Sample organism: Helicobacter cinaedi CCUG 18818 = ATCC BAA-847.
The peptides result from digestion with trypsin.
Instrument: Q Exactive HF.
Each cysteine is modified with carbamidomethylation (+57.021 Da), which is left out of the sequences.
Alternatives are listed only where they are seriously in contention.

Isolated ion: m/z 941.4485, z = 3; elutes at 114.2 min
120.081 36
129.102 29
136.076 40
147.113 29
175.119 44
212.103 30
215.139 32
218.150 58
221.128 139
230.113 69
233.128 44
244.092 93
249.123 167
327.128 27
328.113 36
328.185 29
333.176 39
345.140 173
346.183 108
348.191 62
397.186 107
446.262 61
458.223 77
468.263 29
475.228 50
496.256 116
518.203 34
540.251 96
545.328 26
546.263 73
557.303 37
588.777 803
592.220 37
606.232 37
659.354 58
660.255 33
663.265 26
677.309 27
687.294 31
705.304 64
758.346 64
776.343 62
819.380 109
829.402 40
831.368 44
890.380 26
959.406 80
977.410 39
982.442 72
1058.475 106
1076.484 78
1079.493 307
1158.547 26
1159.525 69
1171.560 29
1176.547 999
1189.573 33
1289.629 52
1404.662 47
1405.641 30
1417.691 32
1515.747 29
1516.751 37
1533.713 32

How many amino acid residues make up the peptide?
Peptide length = 27 residues.

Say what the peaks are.
175.12	y1+ +R
346.18	y3+ +GN
475.23	y4+ +E
546.26	y5+ +A
659.35	y6+ +L
819.38	y7+ +C
982.44	y8+ +Y
1079.49	y9+ +P
540.25	y9++
1176.55	y10+ +P
588.78	y10++
1289.63	y11+ +L
1404.66	y12+ +D
606.23	b6+
705.30	b7+ +V
776.34	b8+ +A
890.38	b10+ +GG
977.41	b11+ +S
1076.48	b12+ +V
1189.57	b13+ +L
1533.71	b16+ +TQD
1158.55	y10-H2O+
1159.53	y10-NH3+
687.29	b7-H2O+
959.41	b11-H2O+
1058.48	b12-H2O+
1171.56	b13-H2O+
677.31	a7+
212.10	int(TQ-H2O)
215.14	int(LT)
230.11	int(TQ)
244.09	int(QD)
327.13	int(TQD-H2O)
345.14	int(TQD)
458.22	int(LTQD)
136.08	Y immonium

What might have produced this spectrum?
#1 IGSGCMVAGGSVLTQDLPPYCLAEGNR [0.99]

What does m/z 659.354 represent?
What appears at m/z 659.354 is y6+, namely the last 6 residues (LAEGNR), charge 1+.